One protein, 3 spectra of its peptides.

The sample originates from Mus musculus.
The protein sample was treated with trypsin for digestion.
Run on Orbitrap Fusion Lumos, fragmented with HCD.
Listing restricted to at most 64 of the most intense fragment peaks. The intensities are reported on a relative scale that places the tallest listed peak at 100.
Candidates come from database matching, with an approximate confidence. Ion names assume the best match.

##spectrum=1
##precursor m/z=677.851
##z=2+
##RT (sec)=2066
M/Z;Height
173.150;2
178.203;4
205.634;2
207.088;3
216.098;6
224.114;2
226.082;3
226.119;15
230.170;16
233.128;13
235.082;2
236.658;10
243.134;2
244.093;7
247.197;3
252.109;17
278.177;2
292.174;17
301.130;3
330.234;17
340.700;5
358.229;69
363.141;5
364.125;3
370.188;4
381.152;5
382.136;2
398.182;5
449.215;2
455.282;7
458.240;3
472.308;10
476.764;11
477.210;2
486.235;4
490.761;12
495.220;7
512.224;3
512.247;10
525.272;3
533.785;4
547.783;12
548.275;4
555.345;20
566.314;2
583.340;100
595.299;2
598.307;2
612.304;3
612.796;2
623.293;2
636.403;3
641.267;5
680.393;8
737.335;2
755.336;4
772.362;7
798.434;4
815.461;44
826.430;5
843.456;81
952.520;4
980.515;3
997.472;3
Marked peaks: 512.25 (y4), 772.36 (y6 +PY), 997.47 (y8 +PQ), 358.23 (b1 +[TMT6plex]-Q), 455.28 (b2 +P), 583.34 (b3 +Q), 680.39 (b4 +P), 843.46 (b5 +Y), 980.52 (b6 +H), 490.76 (b6++), 547.78 (b7++ +N), 612.30 (b8++ +E), 243.13 (y2-H2O), 495.22 (y4-NH3), 755.34 (y6-NH3), 566.31 (b3-NH3), 826.43 (b5-NH3), 330.23 (a1), 555.35 (a3), 815.46 (a5), 952.52 (a6), 216.10 (internal NE-CO), 224.11 (internal HN-CO), 226.08 (internal NE-H2O), 226.12 (internal PQ), 244.09 (internal NE), 252.11 (internal HN), 301.13 (internal YH), 363.14 (internal HNE-H2O), 381.15 (internal HNE), 398.18 (internal PYH), 486.24 (internal PQPY), 512.22 (internal PYHN), 623.29 (internal PQPYH), 641.27 (internal PYHNE), 737.34 (internal PQPYHN), 230.17 (whole tag)
Assignment: [TMT6plex]-QPQPYHNEL, 99%

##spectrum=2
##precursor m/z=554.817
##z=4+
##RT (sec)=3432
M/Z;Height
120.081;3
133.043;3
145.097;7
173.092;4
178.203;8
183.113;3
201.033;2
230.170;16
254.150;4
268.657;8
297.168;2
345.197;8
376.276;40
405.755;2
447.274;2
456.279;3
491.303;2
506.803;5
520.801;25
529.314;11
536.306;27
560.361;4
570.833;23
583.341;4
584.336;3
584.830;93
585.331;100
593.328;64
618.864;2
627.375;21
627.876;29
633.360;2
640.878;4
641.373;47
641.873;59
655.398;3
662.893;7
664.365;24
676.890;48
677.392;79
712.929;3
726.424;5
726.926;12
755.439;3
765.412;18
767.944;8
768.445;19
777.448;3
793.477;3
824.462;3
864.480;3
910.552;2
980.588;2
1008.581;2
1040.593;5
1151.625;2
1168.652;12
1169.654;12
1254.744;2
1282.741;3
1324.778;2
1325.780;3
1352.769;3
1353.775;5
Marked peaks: 376.28 (y1 +K[TMT6plex]), 536.31 (y2 +C[Carbamidomethyl]), 268.66 (y2++), 593.33 (y3 +G), 297.17 (y3++), 664.37 (y4 +A), 765.41 (y5 +T), 864.48 (y6 +V), 345.20 (b1 +[TMT6plex]-D), 405.76 (b5++), 456.28 (b6++ +T), 1040.59 (b7 +E), 520.80 (b7++), 1168.65 (b8 +Q), 584.83 (b8++), 641.37 (b9++ +I), 1352.77 (b10 +A), 676.89 (b10++), 726.42 (b11++ +V), 583.34 (b3-NH3), 793.48 (b5-NH3), 447.27 (b6-H2O++), 1151.63 (b8-NH3), 767.94 (b12-H2O++), 1324.78 (a10), 145.10 (internal TA-CO), 173.09 (internal TA), 133.04 (immonium C(cam)), 230.17 (whole tag), 585.33 (b8++ iso1), 641.87 (b9++ iso1), 677.39 (b10++ iso1), 1169.65 (b8 iso1), 1325.78 (a10 iso1), 1353.78 (b10 iso1)
Assignment: [TMT6plex]-DVRPITEQIAVTAGC[Carbamidomethyl]K[TMT6plex], 99%

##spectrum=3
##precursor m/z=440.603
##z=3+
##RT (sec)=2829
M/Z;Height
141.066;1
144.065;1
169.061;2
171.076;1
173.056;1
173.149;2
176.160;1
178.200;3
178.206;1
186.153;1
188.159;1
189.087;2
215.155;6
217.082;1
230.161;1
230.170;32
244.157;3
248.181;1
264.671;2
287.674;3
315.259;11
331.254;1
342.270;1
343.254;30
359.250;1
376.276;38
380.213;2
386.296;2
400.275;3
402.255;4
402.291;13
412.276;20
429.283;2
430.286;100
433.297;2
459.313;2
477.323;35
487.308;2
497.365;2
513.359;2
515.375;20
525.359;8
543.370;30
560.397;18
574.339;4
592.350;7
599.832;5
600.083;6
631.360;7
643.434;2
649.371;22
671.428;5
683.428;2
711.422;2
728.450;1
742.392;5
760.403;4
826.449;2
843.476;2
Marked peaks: 376.28 (y1 +K[TMT6plex]), 477.32 (y2 +T), 592.35 (y3 +D), 649.37 (y4 +G), 343.25 (b1 +[TMT6plex]-L), 430.29 (b2 +S), 543.37 (b3 +L), 671.43 (b4 +Q), 728.45 (b5 +G), 843.48 (b6 +D), 359.25 (y1-NH3), 459.31 (y2-H2O), 230.16 (y2-H2O++), 574.34 (y3-H2O), 287.67 (y3-H2O++), 631.36 (y4-H2O), 760.40 (y5-NH3), 380.21 (y5-H2O++), 412.28 (b2-H2O), 525.36 (b3-H2O), 711.42 (b5-NH3), 826.45 (b6-NH3), 315.26 (a1), 402.29 (a2), 515.38 (a3), 643.43 (a4), 173.06 (internal GD), 189.09 (internal DT-CO), 217.08 (internal DT), 230.17 (whole tag)
Assignment: [TMT6plex]-LSLQGDTK[TMT6plex], 99%

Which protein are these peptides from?
Carboxylesterase 1F (Ces1f, Q91WU0).

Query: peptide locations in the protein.
DVRPITEQIAVTAGCK (259-274), LSLQGDTK (305-312), QPQPYHNEL (553-561).

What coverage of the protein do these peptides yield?
6% of the protein: 33 of 561 residues.